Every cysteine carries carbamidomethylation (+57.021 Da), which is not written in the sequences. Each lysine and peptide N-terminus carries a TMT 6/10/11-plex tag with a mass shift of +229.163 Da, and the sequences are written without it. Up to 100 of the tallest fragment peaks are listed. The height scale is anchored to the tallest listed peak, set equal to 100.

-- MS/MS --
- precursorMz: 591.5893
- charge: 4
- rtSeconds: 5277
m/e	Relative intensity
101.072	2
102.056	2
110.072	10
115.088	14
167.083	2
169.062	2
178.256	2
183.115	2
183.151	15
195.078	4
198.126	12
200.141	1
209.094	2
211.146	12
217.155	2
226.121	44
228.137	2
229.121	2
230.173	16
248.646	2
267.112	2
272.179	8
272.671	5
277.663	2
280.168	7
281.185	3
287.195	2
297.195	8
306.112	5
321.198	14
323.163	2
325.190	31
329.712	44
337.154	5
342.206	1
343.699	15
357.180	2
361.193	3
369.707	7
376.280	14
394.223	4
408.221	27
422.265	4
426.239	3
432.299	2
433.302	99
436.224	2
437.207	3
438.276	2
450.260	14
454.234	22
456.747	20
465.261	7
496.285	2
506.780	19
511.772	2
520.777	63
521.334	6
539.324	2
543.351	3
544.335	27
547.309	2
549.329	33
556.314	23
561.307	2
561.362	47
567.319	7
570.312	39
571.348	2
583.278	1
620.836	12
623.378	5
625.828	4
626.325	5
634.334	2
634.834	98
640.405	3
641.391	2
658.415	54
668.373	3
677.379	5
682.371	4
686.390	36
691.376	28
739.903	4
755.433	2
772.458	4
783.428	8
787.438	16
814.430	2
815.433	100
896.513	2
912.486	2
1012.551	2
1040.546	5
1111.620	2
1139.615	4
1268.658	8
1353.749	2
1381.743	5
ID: GYVHEPQVELPLNPQGK [99%]
Mods: only the fixed ones | Molecular formula: C102[13C]8H173N25[15N]2O30 | Calculated monoisotopic mass: 2362.3051 Da | Precursor error: +9.7 ppm | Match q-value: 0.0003 | From protein: 33 kDa chaperonin (hslO, B8FS68) | Position in protein: 92-108 | Organism: Desulfitobacterium hafniense | Observed mass: 2362.328 Da
Labelled peaks:
101.072: Imm-Q
102.056: Imm-E
110.072: Imm-H
183.151: internal LP-CO
198.126: internal PQ-CO
200.141: internal QV-CO
211.146: internal LP
217.155: y2++
226.121: internal PQ
228.137: internal QV
229.121: internal VE
230.173: intact tag
267.112: internal HE
272.671: y3-NH3++
281.185: y3++
287.195: b1+
321.198: y4-NH3++
325.190: internal PQV
329.712: y4++
342.206: internal VEL
343.699: b4++
357.180: internal QVE
376.280: y1+
408.221: b5++
422.265: a2+
433.302: y2+
438.276: internal LPLN
450.260: b2+
454.234: internal EPQV
456.747: b6++
511.772: b7-H2O++
520.777: b7++
521.334: a3+
543.351: y3-H2O+
544.335: y3-NH3+
549.329: b3+
561.307: b8-H2O++
561.362: y3+
567.319: internal PQVEL
570.312: b8++
625.828: b9-H2O++
626.325: b9-NH3++
634.834: b9++
640.405: y4-H2O+
641.391: y4-NH3+
658.415: y4+
668.373: b4-H2O+
682.371: b10-H2O++
686.390: b4+
691.376: b10++
739.903: b11++
755.433: y5-NH3+
772.458: y5+
787.438: b12-H2O++
815.433: b5+
912.486: b6+
1012.551: a7+
1040.546: b7+
1111.620: a8+
1139.615: b8+
1268.658: b9+
1353.749: a10+
1381.743: b10+

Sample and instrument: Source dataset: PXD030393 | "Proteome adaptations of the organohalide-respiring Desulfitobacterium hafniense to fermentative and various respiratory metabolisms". In terms of species, the sample is from Desulfitobacterium hafniense DCB-2. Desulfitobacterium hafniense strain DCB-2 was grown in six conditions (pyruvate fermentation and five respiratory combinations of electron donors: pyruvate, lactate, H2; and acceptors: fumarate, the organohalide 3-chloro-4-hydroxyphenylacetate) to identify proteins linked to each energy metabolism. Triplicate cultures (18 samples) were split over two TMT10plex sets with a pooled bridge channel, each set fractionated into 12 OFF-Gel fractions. Sample details: strain: DCB-2; material: cells; extract: OFF-Gel peptide fraction; fraction: 05. The digest was prepared with trypsin. Run on Orbitrap Fusion Lumos, fragmented with HCD.